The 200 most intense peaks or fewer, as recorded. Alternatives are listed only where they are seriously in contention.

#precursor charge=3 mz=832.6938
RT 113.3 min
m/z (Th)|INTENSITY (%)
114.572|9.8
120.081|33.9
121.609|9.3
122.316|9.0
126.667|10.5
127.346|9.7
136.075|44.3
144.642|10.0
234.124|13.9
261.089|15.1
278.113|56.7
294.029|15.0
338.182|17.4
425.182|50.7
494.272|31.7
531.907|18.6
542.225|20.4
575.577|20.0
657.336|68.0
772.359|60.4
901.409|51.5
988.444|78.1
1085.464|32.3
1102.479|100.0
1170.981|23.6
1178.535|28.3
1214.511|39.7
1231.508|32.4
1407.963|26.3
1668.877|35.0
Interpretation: YNFYGLSGDFTENSEDYGVYR [99%]
Mods: none
Calculated monoisotopic mass: 2495.0553 Da
Precursor mass error: +1.7 ppm
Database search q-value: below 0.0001
Observed mass: 2495.060 Da
Peak annotations: 120.081 immonium F, 136.075 immonium Y, 261.089 b2-NH3, 278.113 b2, 338.182 y2, 425.182 b3, 494.272 y4, 657.336 y5, 772.359 y6, 901.409 y7, 988.444 y8, 1102.479 y9

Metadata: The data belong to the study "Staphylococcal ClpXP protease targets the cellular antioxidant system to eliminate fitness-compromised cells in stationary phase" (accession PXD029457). Species sampled: Staphylococcus aureus. Proteolysis was carried out with trypsin. Acquired on Orbitrap Fusion Lumos.